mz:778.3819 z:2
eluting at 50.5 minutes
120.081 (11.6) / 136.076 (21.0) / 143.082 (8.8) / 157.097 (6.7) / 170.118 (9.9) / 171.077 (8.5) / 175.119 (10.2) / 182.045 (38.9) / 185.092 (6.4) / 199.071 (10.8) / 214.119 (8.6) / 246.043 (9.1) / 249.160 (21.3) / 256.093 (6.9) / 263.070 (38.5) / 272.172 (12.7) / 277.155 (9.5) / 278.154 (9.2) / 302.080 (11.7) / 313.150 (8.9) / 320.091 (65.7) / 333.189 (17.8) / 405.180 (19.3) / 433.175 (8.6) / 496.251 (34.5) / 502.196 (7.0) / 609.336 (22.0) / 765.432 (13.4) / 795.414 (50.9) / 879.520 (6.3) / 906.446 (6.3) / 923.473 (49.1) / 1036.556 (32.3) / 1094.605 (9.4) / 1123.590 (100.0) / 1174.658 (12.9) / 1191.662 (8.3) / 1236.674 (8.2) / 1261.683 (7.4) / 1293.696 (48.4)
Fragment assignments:
175.119 → y1 +R
333.189 → y3 +SA
496.251 → y4 +Y
609.336 → y5 +L
795.414 → y6 +W
923.473 → y7 +Q
1036.556 → y8 +L
1123.590 → y9 +S
1236.674 → y10 +L
1293.696 → y11 +G
263.070 → b2 +DM(+15.99)
320.091 → b3 +G
433.175 → b4 +L
906.446 → y7-NH3
199.071 → b2-CH4SO
256.093 → b3-CH4SO
302.080 → b3-H2O
502.196 → b5-H2O
405.180 → a4
249.160 → LY-CO internal
277.155 → LY internal
136.076 → Imm-Y
Peptide candidates:
1) DM(+15.99)GLSLQWLYSAR [secure]
Modifications: oxidation on M2; Molecular formula: C69H106N18O21S; Monoisotopic mass: 1554.7501 Da; Error: -0.5 ppm; Protein match: Transferrin receptor protein 1 (Tfrc, Q62351); Location: 637-649; Observed mass: 1554.749 Da; Order not shown by the fragments: D1-M2, S11-A12

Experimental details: This one is from Mus musculus. Conditions of this sample: strain: NIH3T3; material: cell lysate; extract: biotinylated 20(S)-hydroxycholesterol probe pulldown. The proteins were cleaved with trypsin. Fragmentation method: HCD.